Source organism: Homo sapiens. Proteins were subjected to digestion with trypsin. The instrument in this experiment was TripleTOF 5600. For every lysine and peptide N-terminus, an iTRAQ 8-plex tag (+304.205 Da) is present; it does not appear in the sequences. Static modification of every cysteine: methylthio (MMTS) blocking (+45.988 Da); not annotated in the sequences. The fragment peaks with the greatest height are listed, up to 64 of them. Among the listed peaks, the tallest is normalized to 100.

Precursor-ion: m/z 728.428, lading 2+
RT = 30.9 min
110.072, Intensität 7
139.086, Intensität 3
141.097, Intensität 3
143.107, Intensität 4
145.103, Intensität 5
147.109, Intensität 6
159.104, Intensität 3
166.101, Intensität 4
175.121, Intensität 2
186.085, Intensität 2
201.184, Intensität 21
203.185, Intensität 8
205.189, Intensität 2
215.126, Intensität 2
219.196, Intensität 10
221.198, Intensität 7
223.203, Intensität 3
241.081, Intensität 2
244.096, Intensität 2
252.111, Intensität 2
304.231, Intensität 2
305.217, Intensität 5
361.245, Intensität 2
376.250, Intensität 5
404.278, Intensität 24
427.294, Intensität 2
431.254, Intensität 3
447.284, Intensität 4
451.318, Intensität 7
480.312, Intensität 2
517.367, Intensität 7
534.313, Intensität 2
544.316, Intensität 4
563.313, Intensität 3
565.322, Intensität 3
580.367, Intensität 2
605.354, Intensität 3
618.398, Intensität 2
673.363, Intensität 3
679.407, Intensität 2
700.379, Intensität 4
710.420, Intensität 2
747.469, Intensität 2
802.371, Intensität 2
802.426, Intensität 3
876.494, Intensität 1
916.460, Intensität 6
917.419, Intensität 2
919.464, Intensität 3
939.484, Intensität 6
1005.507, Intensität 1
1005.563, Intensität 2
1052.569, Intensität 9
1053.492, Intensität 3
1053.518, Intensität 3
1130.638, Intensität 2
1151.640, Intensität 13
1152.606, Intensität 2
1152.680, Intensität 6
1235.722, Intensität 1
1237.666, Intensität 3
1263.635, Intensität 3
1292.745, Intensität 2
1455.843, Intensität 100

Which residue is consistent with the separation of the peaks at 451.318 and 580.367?
That is a gap of 129.049, so it matches glutamate (E) (residue mass 129.043).

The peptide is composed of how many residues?
Residue count: 7.

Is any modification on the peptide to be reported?
No, there is none to report.

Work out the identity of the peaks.
  451.318 y1
  580.367 y2
  939.484 y5
  1052.569 y6
  404.278 b1
  517.367 b2
  747.469 b4
  876.494 b5
  1455.843 prec

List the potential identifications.
VITEEEK
Confidence in the match: high